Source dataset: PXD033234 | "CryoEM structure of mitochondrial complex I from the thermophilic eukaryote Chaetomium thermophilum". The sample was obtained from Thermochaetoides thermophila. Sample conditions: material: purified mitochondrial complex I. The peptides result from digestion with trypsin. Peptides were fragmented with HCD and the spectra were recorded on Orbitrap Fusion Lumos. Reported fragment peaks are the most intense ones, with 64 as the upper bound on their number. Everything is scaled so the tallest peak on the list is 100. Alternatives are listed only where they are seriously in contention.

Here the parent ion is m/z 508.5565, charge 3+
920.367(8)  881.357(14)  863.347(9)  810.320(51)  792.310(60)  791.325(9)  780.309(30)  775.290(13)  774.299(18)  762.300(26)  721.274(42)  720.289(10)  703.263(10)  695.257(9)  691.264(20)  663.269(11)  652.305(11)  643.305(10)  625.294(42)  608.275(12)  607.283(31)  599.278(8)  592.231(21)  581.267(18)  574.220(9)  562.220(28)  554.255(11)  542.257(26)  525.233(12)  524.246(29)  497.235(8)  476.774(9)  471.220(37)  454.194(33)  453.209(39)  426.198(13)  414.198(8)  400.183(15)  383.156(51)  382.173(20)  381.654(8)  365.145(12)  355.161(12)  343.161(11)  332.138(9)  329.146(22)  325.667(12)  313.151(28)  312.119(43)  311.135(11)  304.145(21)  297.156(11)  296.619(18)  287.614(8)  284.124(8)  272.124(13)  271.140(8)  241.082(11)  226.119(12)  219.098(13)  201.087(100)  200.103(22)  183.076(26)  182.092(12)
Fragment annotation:
- 810.320: y8+
- 881.357: y9+ +A
- 200.103: b2+ +QA
- 329.146: b3+ +E
- 400.183: b4+ +A
- 471.220: b5+ +A
- 542.257: b6+ +A
- 643.305: b7+ +T
- 695.257: y7-H2O+
- 792.310: y8-H2O+
- 863.347: y9-H2O+
- 182.092: b2-H2O+
- 183.076: b2-NH3+
- 311.135: b3-H2O+
- 312.119: b3-NH3+
- 382.173: b4-H2O+
- 383.156: b4-NH3+
- 453.209: b5-H2O+
- 454.194: b5-NH3+
- 524.246: b6-H2O+
- 525.233: b6-NH3+
- 625.294: b7-H2O+
- 201.087: int. AE
- 272.124: int. AEA
- 343.161: int. AEAA
Possible peptides:
* QAEAAATAPSPSAQEA + an aluminium ion in place of three protons (+23.958 Da) (site open)	uncertain, 40%
Observed mass: 1522.648 Da